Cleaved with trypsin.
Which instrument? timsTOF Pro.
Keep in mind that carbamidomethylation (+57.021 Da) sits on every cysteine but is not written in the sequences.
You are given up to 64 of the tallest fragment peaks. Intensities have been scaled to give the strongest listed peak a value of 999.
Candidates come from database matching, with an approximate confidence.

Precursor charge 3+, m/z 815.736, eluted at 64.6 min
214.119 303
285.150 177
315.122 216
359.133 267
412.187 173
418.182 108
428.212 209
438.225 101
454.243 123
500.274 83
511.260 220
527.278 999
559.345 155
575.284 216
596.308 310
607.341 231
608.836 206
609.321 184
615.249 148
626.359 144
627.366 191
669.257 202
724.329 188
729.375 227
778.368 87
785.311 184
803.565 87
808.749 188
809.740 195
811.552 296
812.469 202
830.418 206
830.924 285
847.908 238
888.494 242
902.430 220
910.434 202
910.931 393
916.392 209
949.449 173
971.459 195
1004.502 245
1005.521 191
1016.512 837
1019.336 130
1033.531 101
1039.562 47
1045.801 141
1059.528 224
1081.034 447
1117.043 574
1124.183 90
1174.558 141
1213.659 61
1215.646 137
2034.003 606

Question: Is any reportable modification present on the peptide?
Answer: The answer is no.

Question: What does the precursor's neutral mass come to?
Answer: The value is 2444.186 Da, the product of (m/z − 1.00728) and 3.

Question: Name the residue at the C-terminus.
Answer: The residue is lysine (K).

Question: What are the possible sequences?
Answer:
#1 VNAELVCTTEDPIDSLEFHKK (near certain, 99%)

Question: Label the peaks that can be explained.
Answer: 559.35 is y4 | 888.49 is y7 | 1213.66 is y10 | 607.34 is y10^2 | 729.38 is y12^2 | 830.42 is y14^2 | 910.43 is y15^2 | 1016.51 is y17^2 | 1081.03 is y18^2 | 214.12 is b2 | 527.28 is b5 | 626.36 is b6 | 609.32 is b6-NH3 | 971.46 is b9-NH3 | 809.74 is parent-H2O^3 | 830.92 is y14^2 13C | 910.93 is y15^2 13C

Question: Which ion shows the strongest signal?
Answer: m/z: 527.278 | Ion: b5 | Description: the first 5 residues (VNAEL), charge 1+